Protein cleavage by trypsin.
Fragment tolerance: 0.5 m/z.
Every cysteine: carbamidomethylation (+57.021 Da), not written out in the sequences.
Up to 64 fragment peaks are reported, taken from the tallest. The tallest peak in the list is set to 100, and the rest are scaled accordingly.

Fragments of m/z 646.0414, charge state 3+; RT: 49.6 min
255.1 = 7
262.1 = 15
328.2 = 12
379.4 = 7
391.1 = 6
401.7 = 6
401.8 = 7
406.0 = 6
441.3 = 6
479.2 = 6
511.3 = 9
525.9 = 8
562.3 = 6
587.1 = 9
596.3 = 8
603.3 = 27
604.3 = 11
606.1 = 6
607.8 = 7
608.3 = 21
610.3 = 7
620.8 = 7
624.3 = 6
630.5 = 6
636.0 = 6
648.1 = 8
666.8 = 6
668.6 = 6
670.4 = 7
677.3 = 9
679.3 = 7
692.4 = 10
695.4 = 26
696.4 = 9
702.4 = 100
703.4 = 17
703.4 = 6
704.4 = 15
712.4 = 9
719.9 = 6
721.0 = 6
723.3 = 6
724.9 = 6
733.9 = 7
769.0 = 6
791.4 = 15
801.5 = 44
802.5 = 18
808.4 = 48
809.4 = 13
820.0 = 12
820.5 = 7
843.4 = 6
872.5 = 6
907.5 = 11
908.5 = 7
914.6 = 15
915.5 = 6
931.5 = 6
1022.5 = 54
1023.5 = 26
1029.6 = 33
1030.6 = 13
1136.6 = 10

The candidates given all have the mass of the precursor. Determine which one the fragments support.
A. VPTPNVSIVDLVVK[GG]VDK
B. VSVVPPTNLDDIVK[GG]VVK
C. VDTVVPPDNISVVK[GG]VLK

A (VPTPNVSIVDLVVK[GG]VDK). Match counts for b and y ions: 13 for A, 6 for B and 0 for C.

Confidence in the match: confident
What each peak is:
y5: 702.4
b10: 1022.5
b8: 808.4
y6: 801.5
y8: 1029.6
y4: 603.3
b7: 695.4
b10 iso1: 1023.5
b6: 608.3
y6 iso1: 802.5
y5 iso1: 703.4
y7: 914.6
y2: 262.1
b8-NH3: 791.4
b8 iso1: 809.4
y8 iso1: 1030.6
y14 2+: 820.0
b9: 907.5
y4 iso1: 604.3
b7-H2O: 677.3
b7 iso1: 696.4
b9 iso1: 908.5
y7 iso1: 915.5